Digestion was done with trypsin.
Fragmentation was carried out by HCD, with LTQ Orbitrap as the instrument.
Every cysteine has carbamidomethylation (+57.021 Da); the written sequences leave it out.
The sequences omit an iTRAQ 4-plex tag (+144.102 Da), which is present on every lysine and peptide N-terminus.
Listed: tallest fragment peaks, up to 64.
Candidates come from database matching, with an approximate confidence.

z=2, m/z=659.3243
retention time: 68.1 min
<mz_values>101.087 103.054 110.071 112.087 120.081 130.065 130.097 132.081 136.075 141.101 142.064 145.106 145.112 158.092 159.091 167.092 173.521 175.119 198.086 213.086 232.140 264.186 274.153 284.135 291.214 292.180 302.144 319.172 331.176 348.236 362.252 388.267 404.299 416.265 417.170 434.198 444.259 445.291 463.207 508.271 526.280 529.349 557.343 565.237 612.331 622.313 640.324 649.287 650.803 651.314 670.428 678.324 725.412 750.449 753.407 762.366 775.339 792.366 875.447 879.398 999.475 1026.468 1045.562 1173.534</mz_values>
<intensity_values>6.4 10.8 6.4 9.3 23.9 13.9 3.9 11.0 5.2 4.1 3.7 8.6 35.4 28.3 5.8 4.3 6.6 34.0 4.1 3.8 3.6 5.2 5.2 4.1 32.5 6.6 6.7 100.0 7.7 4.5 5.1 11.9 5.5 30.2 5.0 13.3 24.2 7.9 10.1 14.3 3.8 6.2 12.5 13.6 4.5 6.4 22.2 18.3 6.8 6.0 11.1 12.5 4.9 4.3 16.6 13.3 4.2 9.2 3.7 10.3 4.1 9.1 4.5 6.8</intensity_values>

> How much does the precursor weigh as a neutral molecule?
The neutral mass is 1316.634 Da, from (m/z − 1.00728) × 2.

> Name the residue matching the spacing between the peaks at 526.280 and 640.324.
The gap equals 114.044 and corresponds to asparagine (N), which has a residue mass of 114.043.

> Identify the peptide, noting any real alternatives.
FFSNLMDSGR (very strong)

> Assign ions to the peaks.
ion	m/z
y3	319.172
y1	175.119
y1-NH3	158.092
imm F	120.081
b4	640.324
b5	753.407
b3-H2O	508.271
y5	565.237
y4	434.198
y6	678.324
y8	879.398
imm R-NH3	112.087
y7	792.366
y9	1026.468
precursor-NH3++	650.803
y3-NH3	302.144
b1	292.180
b4-H2O	622.313
a1	264.186
y4-NH3	417.170
a5	725.412
y7-NH3	775.339
b7	999.475
b3	526.280
y2	232.140

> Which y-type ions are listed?
y1, y2, y3, y4, y5, y6, y7, y8 and y9.

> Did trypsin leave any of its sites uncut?
No site was missed.